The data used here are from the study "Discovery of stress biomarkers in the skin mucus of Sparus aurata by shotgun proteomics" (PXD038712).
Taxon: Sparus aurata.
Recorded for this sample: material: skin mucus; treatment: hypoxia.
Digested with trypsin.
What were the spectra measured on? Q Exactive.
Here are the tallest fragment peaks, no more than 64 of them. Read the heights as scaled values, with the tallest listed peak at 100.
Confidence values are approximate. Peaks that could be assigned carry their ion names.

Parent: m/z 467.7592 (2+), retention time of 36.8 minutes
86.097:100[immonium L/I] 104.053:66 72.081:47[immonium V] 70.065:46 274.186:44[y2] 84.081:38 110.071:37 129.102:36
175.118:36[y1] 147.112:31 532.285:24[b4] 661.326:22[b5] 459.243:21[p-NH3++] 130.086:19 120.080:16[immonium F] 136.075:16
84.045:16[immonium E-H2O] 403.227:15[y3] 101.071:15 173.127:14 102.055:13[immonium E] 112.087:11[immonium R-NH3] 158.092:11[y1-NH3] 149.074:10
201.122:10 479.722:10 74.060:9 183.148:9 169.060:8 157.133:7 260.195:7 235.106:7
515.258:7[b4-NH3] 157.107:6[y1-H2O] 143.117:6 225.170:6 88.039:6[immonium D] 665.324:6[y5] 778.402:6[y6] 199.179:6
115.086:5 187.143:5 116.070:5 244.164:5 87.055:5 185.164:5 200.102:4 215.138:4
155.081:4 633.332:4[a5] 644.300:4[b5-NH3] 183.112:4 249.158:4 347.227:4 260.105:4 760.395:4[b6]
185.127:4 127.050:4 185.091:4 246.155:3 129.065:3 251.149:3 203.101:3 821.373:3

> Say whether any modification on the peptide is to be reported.
The answer is no.

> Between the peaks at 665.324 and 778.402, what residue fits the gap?
The residue mass of leucine or isoleucine (L/I) is 113.084, which matches the gap of 113.078.

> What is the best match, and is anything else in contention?
RIFDEVR [0.99]

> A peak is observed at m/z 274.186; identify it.
You are looking at y2 at m/z 274.186, which corresponds to the last 2 residues (VR), charge 1+.